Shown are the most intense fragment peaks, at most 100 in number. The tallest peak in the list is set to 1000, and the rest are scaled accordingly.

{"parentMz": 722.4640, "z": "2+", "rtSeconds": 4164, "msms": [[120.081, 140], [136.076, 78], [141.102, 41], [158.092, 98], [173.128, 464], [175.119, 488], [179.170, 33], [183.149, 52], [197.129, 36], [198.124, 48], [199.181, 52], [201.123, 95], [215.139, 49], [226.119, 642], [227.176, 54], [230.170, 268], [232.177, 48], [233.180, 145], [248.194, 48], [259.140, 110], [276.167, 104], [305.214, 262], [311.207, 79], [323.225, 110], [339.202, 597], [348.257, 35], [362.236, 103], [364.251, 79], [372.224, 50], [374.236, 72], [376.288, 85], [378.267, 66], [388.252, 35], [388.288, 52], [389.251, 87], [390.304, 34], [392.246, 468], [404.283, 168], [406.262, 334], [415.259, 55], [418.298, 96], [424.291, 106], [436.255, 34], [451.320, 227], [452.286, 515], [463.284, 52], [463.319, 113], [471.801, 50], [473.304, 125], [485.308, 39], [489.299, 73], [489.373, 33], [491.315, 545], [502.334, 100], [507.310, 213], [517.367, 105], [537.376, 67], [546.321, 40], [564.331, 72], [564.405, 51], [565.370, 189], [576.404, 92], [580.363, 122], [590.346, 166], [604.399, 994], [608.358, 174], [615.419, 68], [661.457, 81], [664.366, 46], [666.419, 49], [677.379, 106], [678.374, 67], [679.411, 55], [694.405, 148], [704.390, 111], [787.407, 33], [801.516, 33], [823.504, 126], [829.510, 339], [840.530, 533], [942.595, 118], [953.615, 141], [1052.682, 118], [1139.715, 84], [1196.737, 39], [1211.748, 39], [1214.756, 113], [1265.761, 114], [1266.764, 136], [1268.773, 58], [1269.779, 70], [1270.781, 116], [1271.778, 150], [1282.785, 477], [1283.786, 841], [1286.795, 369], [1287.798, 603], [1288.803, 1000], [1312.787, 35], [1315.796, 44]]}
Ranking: {"(+304.21)-SVIPQIIITR": "99%"}
Chemical formula: C60[13C]7H119N15[15N]2O17; Theoretical neutral mass: 1442.9145 Da; Mass error: -0.8 ppm; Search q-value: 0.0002; Measured neutral mass: 1442.913 Da; Residues whose order the peaks leave open: P4-Q5
Ion assignments:
b3	604.40
internal IPQ	339.20
b2	491.32
y7	840.53
internal IPQI	452.29
y1	175.12
b1	392.25
b5	829.51
whole tag	305.21
internal PQIII	565.37
y8	953.62
y7-NH3	823.50
b2-H2O	473.30
b6	942.60
y9	1052.68
a2	463.32
y2-NH3	259.14
y2	276.17
y4	502.33
y1-NH3	158.09
a3	576.40
y3	389.25
a1	364.25
y5	615.42
y3-NH3	372.22
internal PQIIIT	666.42
y4-NH3	485.31
a5	801.52

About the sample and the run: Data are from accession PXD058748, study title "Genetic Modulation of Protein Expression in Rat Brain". The specimen is from Rattus norvegicus. Experimental condition: material: whole brain. The proteins were cleaved with trypsin. Precursors were fragmented using HCD; instrument: Orbitrap Fusion.